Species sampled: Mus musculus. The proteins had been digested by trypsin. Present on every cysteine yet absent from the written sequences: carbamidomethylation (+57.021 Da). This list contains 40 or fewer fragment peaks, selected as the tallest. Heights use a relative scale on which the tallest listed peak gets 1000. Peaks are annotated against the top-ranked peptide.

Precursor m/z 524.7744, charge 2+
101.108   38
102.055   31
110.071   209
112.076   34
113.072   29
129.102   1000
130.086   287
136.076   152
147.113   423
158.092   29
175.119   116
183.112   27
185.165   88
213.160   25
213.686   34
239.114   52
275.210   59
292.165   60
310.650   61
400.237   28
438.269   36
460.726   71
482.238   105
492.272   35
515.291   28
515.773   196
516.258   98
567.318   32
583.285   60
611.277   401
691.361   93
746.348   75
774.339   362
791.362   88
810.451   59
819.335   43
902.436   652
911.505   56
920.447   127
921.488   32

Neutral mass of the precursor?
Take the m/z, subtract 1.00728, multiply what remains by 2, and you get 1047.534 Da.

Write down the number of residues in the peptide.
Residue count: 8.

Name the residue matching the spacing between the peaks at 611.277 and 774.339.
The distance between the peaks is 163.062, which fits the residue mass of tyrosine (Y), 163.063.

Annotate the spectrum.
ion	m/z
y1-H2O	129.10
b7	902.44
y1	147.11
b5	611.28
b6	774.34
y1-NH3	130.09
parent-H2O 2+	515.77
imm Y	136.08
b4	482.24
parent-NH3 2+	516.26
a6	746.35
a5	583.29
internal YK	292.17
y2	275.21
imm K	101.11
y3	438.27
y4	567.32
imm E	102.06
a2	183.11

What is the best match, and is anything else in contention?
{"[Gln->pyro-Glu]-QVRDEYKK": "99%"}

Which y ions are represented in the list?
y1, y2, y3 and y4.

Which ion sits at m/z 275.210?
At m/z 275.210 the ion is y2, which denotes the last 2 residues (KK), charge 1+.

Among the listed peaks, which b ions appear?
b4, b5, b6 and b7.